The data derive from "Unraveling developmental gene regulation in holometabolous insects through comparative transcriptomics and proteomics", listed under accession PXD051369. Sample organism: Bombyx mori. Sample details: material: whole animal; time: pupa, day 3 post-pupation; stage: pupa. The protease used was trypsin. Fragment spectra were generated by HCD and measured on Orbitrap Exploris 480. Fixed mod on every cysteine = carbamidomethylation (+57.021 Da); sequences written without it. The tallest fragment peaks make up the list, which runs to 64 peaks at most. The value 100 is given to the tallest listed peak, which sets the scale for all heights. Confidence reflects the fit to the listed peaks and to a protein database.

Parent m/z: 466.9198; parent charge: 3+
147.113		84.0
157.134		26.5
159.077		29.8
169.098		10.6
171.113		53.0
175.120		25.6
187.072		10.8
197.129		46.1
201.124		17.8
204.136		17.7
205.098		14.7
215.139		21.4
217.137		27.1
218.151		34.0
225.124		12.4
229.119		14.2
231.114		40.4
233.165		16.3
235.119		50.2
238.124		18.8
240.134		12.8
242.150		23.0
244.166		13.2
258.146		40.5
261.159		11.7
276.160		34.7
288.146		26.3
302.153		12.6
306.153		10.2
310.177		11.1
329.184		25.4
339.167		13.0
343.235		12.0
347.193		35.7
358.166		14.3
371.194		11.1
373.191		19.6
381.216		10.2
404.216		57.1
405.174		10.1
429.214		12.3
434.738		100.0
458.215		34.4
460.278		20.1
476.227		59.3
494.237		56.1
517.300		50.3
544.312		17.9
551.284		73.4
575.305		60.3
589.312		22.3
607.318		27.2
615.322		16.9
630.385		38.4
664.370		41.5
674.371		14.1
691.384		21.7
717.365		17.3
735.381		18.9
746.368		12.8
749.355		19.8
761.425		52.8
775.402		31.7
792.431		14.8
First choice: HPASTIQIFGAEK 99%
Molecular formula: C63H99N17O19
Precursor mass error: +5.2 ppm
Share of listed intensity explained: 50%
Bond coverage: 10 of 12
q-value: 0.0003
Taxon: Bombyx mori
Precursor neutral mass: 1397.738 Da
Order taken from the database: H1-P2, S4-T5
Explained peaks: 147.113 [y1] | 159.077 [internal AS] | 169.098 [internal PA] | 197.129 [internal TI-H2O] | 205.098 [internal FG] | 215.139 [internal TI] | 233.165 [internal IF-CO] | 235.119 [b2] | 242.150 [internal IQ] | 258.146 [y2-H2O] | 261.159 [internal IF] | 276.160 [y2] | 288.146 [b3-H2O] | 306.153 [b3] | 329.184 [y3-H2O] | 347.193 [y3] | 404.216 [y4] | 476.227 [b5-H2O] | 494.237 [b5] | 551.284 [y5] | 589.312 [b6-H2O] | 607.318 [b6] | 664.370 [y6] | 717.365 [b7-H2O] | 735.381 [b7] | 775.402 [y7-NH3] | 792.431 [y7]